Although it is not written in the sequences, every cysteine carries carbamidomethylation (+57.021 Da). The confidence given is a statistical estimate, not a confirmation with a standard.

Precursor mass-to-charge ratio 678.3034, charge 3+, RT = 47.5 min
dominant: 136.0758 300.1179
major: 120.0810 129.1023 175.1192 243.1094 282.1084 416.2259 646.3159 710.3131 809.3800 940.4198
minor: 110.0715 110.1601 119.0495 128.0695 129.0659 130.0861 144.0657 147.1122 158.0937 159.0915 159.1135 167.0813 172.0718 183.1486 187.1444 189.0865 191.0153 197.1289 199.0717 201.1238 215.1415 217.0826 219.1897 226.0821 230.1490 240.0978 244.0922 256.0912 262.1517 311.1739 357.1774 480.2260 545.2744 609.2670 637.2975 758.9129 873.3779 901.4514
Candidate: DTTLNGAVEQMYTEM(ox)ASR
P(correct): 90%
Calculated monoisotopic mass: 2031.8878 Da
Share of listed intensity explained: 60%
Backbone bonds with an ion: 7 of 17
Order not fixed by the main ion series: D1-T2, T3-M11, M15-A16
What each peak is: 175.1192 y1; 262.1517 y2; 480.2260 y4; 609.2670 y5; 710.3131 y6; 873.3779 y7; 217.0826 b2; 158.0937 y1-17; 416.2259 y4-64; 646.3159 y6-64; 809.3800 y7-64; 940.4198 y8-64; 199.0717 b2-18; 300.1179 b3-18; 189.0865 a2; 243.1094 internal NGA; 357.1774 internal VEQ; 136.0758 Imm-Y

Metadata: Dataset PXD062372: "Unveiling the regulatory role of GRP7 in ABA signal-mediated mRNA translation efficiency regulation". organism=Arabidopsis thaliana. Conditions of this sample: material: seedlings, 3 days old; strain: Col-0; genotype: pACTIN2::FLAG-eL18y transgenic; extract: anti-FLAG immunoprecipitate; method: in-gel digest, nanoLC-MS/MS Q Exactive. Digestion was done with trypsin. Peptides were fragmented with HCD.